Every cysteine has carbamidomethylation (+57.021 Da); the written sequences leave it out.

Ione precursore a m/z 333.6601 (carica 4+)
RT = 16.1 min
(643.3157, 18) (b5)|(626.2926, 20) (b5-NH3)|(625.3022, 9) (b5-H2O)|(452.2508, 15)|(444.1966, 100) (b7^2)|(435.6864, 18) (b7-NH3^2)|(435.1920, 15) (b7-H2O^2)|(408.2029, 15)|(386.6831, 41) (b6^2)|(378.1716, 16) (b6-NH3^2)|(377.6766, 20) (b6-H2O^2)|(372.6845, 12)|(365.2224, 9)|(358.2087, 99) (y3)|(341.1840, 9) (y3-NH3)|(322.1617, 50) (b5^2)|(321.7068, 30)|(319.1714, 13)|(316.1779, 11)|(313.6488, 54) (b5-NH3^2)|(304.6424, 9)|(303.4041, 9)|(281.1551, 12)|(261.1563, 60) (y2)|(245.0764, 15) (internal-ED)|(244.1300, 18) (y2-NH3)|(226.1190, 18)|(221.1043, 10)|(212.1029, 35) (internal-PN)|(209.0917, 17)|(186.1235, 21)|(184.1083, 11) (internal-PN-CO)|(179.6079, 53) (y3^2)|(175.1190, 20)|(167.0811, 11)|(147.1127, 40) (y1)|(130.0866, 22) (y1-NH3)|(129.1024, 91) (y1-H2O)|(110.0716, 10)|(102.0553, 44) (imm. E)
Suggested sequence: KRNEDEDSPNK
Estimated confidence: 0.99
Mods: none; Elemental formula: C52H86N18O23; Calculated monoisotopic mass: 1330.6113 Da; Mass error: -0.0 ppm; Share of listed intensity explained: 78%; Protein's organism: Homo sapiens; Neutral mass: 1330.611 Da; Order not fixed by the main ion series: K1-D5

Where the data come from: Origin (species): Homo sapiens. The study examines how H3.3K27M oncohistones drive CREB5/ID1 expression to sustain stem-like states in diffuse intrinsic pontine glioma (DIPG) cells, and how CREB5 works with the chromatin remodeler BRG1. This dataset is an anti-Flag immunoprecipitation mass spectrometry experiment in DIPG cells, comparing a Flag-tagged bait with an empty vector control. For digestion, trypsin was used. Acquisition: HCD on Q Exactive HF.